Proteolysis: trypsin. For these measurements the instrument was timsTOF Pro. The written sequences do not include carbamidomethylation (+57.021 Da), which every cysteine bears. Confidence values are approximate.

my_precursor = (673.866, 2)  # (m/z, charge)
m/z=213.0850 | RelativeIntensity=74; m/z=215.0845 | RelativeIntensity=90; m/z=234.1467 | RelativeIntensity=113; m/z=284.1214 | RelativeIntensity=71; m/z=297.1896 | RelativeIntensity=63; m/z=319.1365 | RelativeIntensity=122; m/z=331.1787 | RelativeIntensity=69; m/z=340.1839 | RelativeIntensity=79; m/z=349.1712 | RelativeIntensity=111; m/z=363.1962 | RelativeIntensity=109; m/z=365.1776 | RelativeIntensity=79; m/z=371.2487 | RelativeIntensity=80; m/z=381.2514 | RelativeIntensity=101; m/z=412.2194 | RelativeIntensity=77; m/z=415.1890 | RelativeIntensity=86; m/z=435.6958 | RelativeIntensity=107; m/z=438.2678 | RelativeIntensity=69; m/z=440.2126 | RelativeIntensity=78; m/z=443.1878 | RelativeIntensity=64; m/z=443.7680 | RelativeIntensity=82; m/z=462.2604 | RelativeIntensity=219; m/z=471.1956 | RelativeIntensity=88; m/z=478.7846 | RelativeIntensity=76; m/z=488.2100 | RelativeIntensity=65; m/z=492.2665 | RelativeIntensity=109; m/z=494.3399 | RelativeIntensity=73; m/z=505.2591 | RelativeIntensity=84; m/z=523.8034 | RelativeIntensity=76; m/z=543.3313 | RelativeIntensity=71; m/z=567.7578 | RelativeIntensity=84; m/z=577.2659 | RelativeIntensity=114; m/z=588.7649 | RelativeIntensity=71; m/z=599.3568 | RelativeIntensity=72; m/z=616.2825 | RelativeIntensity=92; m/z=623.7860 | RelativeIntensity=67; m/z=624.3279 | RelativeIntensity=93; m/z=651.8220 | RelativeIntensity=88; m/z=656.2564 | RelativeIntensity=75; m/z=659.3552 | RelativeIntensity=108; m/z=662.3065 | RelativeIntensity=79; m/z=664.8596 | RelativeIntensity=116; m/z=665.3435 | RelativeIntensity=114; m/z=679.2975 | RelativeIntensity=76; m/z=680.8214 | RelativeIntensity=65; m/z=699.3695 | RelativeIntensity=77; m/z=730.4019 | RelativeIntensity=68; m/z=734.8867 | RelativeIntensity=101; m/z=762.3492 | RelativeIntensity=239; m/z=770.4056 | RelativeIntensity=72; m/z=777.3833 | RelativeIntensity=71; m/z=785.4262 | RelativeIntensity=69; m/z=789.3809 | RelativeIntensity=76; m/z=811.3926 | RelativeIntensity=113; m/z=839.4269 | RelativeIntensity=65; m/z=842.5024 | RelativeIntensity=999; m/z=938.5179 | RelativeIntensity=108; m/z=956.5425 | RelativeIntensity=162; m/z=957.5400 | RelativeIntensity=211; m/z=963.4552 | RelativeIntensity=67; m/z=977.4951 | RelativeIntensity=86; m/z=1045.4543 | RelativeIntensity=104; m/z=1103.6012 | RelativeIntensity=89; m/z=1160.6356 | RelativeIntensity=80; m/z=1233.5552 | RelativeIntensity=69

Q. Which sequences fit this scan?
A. VSGFNPAVLIDSK
Confidence in the match: 99%

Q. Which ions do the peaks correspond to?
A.
| m/z | ion |
|---|---|
| 234.1467 | y2 |
| 349.1712 | y3 |
| 381.2514 | PAVL internal |
| 462.2604 | y4 |
| 488.2100 | b5-NH3 |
| 624.3279 | y12++ |
| 664.8596 | prec-H2O++ |
| 665.3435 | prec-NH3++ |
| 842.5024 | y8 |
| 938.5179 | y9-H2O |
| 956.5425 | y9 |
| 1103.6012 | y10 |
| 1160.6356 | y11 |

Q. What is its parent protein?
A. T9SS C-terminal target domain-containing protein (SAMN05444388_104392, A0A1M5N246), residues 335 to 347.

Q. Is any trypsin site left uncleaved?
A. Zero.

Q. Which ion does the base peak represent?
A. That peak, m/z 842.5024, is y8: the last 8 residues (PAVLIDSK), charge 1+.

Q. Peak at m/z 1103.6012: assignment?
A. Peak at m/z 1103.6012, assigned y10: the last 10 residues (FNPAVLIDSK), charge 1+.